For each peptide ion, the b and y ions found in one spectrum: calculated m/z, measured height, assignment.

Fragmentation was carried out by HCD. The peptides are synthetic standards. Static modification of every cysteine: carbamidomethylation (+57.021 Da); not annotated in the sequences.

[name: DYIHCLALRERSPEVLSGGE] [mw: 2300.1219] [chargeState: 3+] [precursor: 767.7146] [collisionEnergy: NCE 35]
Peak  Mass  RA  assignment
1  148.060  62.2  y1
2  205.082  46.3  y2
3  262.103  15.9  y3
4  279.098  41.1  b2
5  349.135  15.1  y4
6  392.182  2.0  b3
7  462.219  4.7  y5
8  529.241  7.5  b4
9  561.288  2.7  y6
10  689.271  4.6  b5
11  714.364  2.7  b11 2+
12  714.876  3.1  y13 2+
13  750.394  9.1  y14 2+
14  757.880  3.6  b12 2+
15  787.383  4.1  y8
16  806.936  14.5  y15 2+
17  870.928  44.3  b14 2+
18  886.952  65.1  y16 2+
19  920.462  21.5  b15 2+
20  955.481  100.0  y17 2+
21  977.004  11.8  b16 2+
22  1012.023  38.0  y18 2+
23  1020.520  5.5  b17 2+
24  1030.516  3.5  y10
25  1049.031  9.3  b18 2+
26  1077.542  7.8  b19 2+
//

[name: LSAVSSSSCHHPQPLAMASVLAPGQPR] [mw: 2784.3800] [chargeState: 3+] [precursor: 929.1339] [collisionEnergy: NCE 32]
Peak  Mass  RA  assignment
1  175.119  9.0  y1
2  201.123  20.2  b2
3  272.160  42.3  b3
4  277.656  5.0  y5 2+
5  371.229  12.1  b4
6  457.252  8.1  y4
7  458.261  6.7  b5
8  554.305  100.0  y5
9  577.256  4.3  b11 2+
10  625.342  66.6  y6
11  689.812  30.4  b13 2+
12  704.392  4.4  y14 2+
13  738.426  82.8  y7
14  794.880  23.3  b15 2+
15  830.399  38.0  b16 2+
16  837.494  28.9  y8
17  885.478  6.4  y17 2+
18  895.919  11.9  b17 2+
19  924.526  68.4  y9
20  931.438  10.4  b18 2+
21  974.954  4.7  b19 2+
22  995.563  50.0  y10
23  1024.488  3.7  b20 2+
24  1034.022  6.2  y19 2+
25  1077.538  5.2  y20 2+
26  1121.054  9.6  y21 2+
27  1126.604  44.0  y11
28  1153.505  24.5  b11
29  1164.570  18.0  y22 2+
30  1165.075  29.2  b23 2+
31  1197.641  38.9  y12
32  1208.086  60.8  y23 2+
33  1257.615  9.8  b25 2+
34  1257.621  9.8  y24 2+
35  1310.725  6.6  y13
36  1407.778  50.5  y14
37  1632.889  56.2  y16
38  1769.948  4.7  y17
//

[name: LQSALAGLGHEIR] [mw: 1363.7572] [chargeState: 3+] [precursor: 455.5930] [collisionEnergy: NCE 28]
Peak  Mass  RA  assignment
1  175.119  10.3  y1
2  242.150  48.1  b2
3  277.656  5.4  y4 2+
4  288.203  7.4  y2
5  306.167  6.5  y5 2+
6  391.219  16.3  y7 2+
7  400.219  5.1  b4
8  417.246  6.0  y3
9  426.738  35.3  y8 2+
10  483.280  27.5  y9 2+
11  518.799  13.7  y10 2+
12  554.305  9.3  y4
13  562.315  100.0  y11 2+
14  611.326  28.2  y5
15  626.344  12.1  y12 2+
16  724.410  8.3  y6
17  781.432  33.6  y7
18  852.469  30.6  y8
19  965.553  6.2  y9
//

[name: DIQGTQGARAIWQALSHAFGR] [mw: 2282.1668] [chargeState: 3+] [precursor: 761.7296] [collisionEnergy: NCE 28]
Peak  Mass  RA  assignment
1  175.119  3.3  y1
2  229.118  16.3  b2
3  232.140  3.0  y2
4  294.156  7.0  y5 2+
5  337.672  6.8  y6 2+
6  357.177  12.5  b3
7  379.209  4.7  y3
8  394.214  5.3  y7 2+
9  414.198  5.5  b4
10  429.733  4.7  y8 2+
11  450.246  11.9  y4
12  464.236  3.0  b9 2+
13  493.762  4.0  y9 2+
14  499.754  9.4  b10 2+
15  515.246  2.7  b5
16  556.296  2.6  b11 2+
17  586.802  7.1  y10 2+
18  587.305  25.0  y5
19  643.344  2.7  y11 2+
20  649.336  7.7  b12 2+
21  674.337  39.3  y6
22  700.326  2.7  b7
23  713.365  9.2  b13 2+
24  748.884  16.0  b14 2+
25  787.421  20.2  y7
26  792.431  3.7  y14 2+
27  820.942  20.3  y15 2+
28  858.458  28.7  y8
29  884.971  21.7  y16 2+
30  917.471  2.5  b17 2+
31  927.464  3.0  b9
32  935.495  16.8  y17 2+
33  952.990  2.7  b18 2+
34  964.006  100.0  y18 2+
35  986.517  15.1  y9
36  998.501  10.0  b10
37  1026.524  3.2  b19 2+
38  1028.035  59.7  y19 2+
39  1111.585  16.0  b11
40  1172.596  11.9  y10
41  1297.665  6.6  b12
42  1609.844  2.6  b15
//

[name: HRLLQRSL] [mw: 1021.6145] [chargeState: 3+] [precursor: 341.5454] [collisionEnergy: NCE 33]
Peak  Mass  RA  assignment
1  110.071  100.0  Imm-H
2  132.102  13.1  y1
3  147.587  36.3  b2 2+
4  204.129  10.2  b3 2+
5  219.134  10.5  y2
6  260.671  8.0  b4 2+
7  294.167  37.9  b2
8  324.701  11.7  b5 2+
9  375.235  19.6  y3
10  402.751  2.9  b6 2+
11  407.251  14.0  b3
12  443.285  39.1  y7 2+
13  503.294  62.8  y4
14  520.335  12.2  b4
15  616.378  29.3  y5
16  648.394  7.7  b5
17  729.462  12.9  y6
//